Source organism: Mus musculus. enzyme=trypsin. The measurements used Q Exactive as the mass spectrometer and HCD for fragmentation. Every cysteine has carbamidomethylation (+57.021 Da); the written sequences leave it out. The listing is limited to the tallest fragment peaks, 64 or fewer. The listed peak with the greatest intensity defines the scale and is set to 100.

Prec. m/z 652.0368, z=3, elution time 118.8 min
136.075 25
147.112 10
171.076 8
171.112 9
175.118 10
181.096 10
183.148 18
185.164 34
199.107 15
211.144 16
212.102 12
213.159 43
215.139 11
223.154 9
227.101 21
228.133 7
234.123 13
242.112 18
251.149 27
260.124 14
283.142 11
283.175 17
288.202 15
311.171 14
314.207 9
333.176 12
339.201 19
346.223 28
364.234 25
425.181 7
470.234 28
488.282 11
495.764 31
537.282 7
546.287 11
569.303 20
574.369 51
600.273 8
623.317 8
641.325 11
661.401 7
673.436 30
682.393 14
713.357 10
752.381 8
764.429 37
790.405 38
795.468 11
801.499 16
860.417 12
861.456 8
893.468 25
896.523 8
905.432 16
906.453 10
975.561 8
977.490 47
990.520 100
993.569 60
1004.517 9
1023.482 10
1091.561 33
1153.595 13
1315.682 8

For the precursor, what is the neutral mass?
1953.089 Da, found by subtracting 1.00728 from the m/z and multiplying the difference by 3.

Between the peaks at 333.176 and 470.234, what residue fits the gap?
Subtraction gives 137.058, which matches the residue mass of histidine (H) (137.059).

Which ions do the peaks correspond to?
y1: 147.112
y3: 333.176
y4: 470.234
y5: 569.303
y6: 682.393
y7: 795.468
y8: 896.523
y9: 993.569
y10: 1153.595
y11²⁺: 641.325
b2: 251.149
b3: 364.234
b5: 574.369
b6: 673.436
b7: 801.499
y9-H2O: 975.561
y9-H2O²⁺: 488.282
b3-H2O: 346.223
a2: 223.154
internal PTLIVH: 661.401

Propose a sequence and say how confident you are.
HLLPLVQCPTLIVHGEK
Est. probability: 99%
Next best: none found
Probably co-isolated: VLTPELYAELR, charge 2, m/z 652.37; its peaks: y1 175.118, b2 213.159, y2 288.202, b3 314.207, y6 764.429, y7 893.468, y8 990.520